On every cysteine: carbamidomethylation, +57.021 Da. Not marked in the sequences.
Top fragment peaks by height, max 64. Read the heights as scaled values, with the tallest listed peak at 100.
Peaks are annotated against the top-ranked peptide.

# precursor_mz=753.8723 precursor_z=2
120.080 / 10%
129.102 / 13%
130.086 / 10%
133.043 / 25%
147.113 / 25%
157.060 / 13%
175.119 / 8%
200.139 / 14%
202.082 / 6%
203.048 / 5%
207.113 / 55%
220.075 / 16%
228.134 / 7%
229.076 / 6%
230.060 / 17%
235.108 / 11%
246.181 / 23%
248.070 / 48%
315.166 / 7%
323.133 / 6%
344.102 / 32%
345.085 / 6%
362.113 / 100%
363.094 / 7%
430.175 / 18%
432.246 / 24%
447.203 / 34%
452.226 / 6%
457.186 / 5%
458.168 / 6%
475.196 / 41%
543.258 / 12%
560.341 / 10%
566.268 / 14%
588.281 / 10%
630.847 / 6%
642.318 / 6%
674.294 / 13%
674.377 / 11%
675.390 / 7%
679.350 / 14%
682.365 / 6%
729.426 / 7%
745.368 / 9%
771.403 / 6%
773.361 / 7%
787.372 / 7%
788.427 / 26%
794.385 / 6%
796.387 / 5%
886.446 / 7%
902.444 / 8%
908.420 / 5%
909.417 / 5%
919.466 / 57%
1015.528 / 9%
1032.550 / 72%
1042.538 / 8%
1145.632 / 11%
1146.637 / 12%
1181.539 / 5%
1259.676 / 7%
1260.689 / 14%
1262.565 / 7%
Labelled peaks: 147.113: y1 +K | 246.181: y2 +V | 432.246: y4 +GE | 560.341: y5 +K | 674.377: y6 +N | 788.427: y7 +N | 919.466: y8 +M | 1032.550: y9 +L | 1145.632: y10 +I | 1259.676: y11 +N | 248.070: b2 +CS | 362.113: b3 +N | 475.196: b4 +I | 588.281: b5 +L | 129.102: y1-H2O | 130.086: y1-NH3 | 771.403: y7-NH3 | 902.444: y8-NH3 | 1015.528: y9-NH3 | 230.060: b2-H2O | 344.102: b3-H2O | 345.085: b3-NH3 | 457.186: b4-H2O | 458.168: b4-NH3 | 133.043: a1 | 220.075: a2 | 447.203: a4 | 200.139: int NI-CO | 202.082: int SN | 228.134: int NI | 315.166: int SNI | 1146.637: y10 M+1
First choice: CSNILMNNKGEVK
Match probability: 0.99
Modified residues: only the fixed ones
Chemical formula: C61H107N19O21S2
Monoisotopic mass: 1505.7330 Da
Explained intensity: 69%
Bond coverage: 10 of 12
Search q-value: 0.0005
Stretches of unproven order: C1-S2, G10-E11

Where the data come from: The proteins were cleaved with trypsin. MS used: Orbitrap Fusion.